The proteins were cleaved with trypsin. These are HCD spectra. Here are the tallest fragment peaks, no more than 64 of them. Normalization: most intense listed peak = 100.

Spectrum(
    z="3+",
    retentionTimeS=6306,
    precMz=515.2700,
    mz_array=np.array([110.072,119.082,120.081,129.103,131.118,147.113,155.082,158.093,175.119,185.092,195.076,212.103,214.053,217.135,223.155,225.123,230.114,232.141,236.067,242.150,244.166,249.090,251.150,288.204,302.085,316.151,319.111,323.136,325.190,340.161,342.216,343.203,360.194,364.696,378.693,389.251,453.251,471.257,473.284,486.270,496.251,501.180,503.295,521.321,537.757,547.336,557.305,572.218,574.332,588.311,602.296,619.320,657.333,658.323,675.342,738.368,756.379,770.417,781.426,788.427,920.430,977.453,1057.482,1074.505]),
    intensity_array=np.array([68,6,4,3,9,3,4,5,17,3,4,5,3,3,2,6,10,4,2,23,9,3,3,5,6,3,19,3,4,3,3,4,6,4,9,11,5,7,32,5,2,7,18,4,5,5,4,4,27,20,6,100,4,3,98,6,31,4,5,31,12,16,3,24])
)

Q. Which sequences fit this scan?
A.
1. RFLSDHLSDLQGR (very strong)

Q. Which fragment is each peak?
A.
110.07 → imm. H
120.08 → imm. F
158.09 → y1-NH3+
175.12 → y1+
223.16 → internal HL-CO
232.14 → y2+
242.15 → internal LQ
251.15 → internal HL
316.15 → internal LSD
378.69 → b6++
473.28 → y4+
588.31 → y5+
602.30 → b5-NH3+
619.32 → b5+
657.33 → y6-H2O+
675.34 → y6+
738.37 → b6-H2O+
756.38 → b6+
770.42 → y7-H2O+
788.43 → y7+

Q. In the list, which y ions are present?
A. y1, y2, y4, y5, y6 and y7.

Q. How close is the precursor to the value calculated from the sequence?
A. The calculated value is m/z 515.2707, and the resulting error is -1.4 ppm.

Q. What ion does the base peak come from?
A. Ion: b5+. m/z: 619.320. Corresponds to the first 5 residues (RFLSD), charge 1+.